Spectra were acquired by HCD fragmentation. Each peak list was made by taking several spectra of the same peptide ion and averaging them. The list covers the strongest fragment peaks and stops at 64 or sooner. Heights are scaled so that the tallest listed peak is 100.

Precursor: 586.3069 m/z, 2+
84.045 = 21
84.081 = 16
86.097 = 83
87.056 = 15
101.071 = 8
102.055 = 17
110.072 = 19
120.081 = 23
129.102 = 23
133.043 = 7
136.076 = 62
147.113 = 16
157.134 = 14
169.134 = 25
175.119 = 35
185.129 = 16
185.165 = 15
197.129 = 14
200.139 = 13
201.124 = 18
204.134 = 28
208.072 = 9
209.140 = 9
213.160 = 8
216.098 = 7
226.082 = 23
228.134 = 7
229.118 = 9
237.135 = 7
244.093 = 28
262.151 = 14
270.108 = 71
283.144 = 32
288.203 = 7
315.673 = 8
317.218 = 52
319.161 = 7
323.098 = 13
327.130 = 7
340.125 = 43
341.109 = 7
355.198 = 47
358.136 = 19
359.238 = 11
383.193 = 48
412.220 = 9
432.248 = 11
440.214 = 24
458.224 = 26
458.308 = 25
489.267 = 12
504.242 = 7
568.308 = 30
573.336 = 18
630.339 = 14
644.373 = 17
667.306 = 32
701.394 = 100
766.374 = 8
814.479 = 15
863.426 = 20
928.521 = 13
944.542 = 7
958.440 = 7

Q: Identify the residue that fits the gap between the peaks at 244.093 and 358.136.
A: Observed difference: 114.043. Matching residue: asparagine (N). Residue mass: 114.043.

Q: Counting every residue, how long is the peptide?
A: 11 residues.

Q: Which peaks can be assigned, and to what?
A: 175.119 = y1 +R | 288.203 = y2 +L | 359.238 = y3 +A | 458.308 = y4 +V | 573.336 = y5 +D | 644.373 = y6 +A | 701.394 = y7 +G | 814.479 = y8 +L | 928.521 = y9 +N | 244.093 = b2 +EN | 358.136 = b3 +N | 226.082 = b2-H2O | 340.125 = b3-H2O | 341.109 = b3-NH3 | 102.055 = a1 | 216.098 = a2 | 84.045 = E-H2O immonium | 86.097 = L/I immonium | 87.056 = N immonium

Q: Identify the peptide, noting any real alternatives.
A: ENNLGADVALR
Match confidence: firm, 99%

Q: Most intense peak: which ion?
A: The annotation at m/z 701.394 is y7, which stands for the last 7 residues (GADVALR), charge 1+.

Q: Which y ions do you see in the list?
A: y1, y2, y3, y4, y5, y6, y7, y8 and y9.

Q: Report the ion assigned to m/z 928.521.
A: m/z 928.521 is assigned as y9, that is, the last 9 residues (NLGADVALR), charge 1+.

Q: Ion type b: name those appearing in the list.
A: b2 and b3.